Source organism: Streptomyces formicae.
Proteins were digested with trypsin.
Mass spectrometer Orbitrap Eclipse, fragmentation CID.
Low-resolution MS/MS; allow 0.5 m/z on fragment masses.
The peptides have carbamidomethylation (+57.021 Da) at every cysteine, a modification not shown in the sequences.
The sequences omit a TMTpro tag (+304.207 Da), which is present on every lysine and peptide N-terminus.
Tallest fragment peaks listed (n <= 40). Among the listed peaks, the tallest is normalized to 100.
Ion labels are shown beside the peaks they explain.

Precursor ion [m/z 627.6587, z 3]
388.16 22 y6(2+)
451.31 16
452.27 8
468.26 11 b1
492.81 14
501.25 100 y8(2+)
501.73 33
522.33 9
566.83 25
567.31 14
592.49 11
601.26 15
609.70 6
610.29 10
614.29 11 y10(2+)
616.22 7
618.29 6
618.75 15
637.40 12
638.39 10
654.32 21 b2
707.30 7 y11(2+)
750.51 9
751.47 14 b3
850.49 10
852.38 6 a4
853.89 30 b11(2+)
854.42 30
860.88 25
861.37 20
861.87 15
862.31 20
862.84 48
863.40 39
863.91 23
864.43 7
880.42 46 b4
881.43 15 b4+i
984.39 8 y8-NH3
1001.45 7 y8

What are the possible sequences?
YWPEPEAFRPER
Probability: 99%

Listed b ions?
b1, b2, b3, b4 and b11.

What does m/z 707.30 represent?
The signal at m/z 707.30 corresponds to y11(2+), namely the last 11 residues (WPEPEAFRPER), charge 2+.

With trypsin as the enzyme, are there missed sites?
Missed cleavages: none.